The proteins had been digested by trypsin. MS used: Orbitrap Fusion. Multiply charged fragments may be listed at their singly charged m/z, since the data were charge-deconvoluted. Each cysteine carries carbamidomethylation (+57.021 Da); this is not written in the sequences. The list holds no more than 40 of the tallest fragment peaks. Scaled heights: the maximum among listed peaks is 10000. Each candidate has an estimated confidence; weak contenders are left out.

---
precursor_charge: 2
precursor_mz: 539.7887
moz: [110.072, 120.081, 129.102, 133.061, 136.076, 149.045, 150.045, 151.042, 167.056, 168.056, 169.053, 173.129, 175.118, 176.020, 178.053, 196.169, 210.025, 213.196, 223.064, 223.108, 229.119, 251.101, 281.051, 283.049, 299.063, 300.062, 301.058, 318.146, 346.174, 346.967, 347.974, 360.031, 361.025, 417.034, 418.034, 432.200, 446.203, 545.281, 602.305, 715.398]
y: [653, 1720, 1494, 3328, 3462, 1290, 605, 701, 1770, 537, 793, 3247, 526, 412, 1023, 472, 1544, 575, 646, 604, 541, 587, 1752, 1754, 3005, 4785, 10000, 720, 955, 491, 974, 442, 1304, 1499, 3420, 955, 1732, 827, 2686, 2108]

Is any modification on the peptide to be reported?
No, none to report.

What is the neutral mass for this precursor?
Subtract 1.00728 from the m/z and multiply the result by 2: 1077.563 Da.

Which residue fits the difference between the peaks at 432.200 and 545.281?
The gap equals 113.081 and corresponds to leucine or isoleucine (L/I), which has a residue mass of 113.084.

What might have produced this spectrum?
YSIIGLPCR (99%)

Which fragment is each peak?
136.076 immonium Y, 175.118 y1, 223.108 a2, 251.101 b2, 346.174 b3-18, 432.200 y3, 545.281 y4, 602.305 y5

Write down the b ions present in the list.
b2.

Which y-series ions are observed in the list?
y1, y3, y4 and y5.

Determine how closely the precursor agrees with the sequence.
The calculated m/z equals 539.7893; accordingly, the error equals -1.2 ppm.

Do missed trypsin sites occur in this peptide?
The peptide contains none.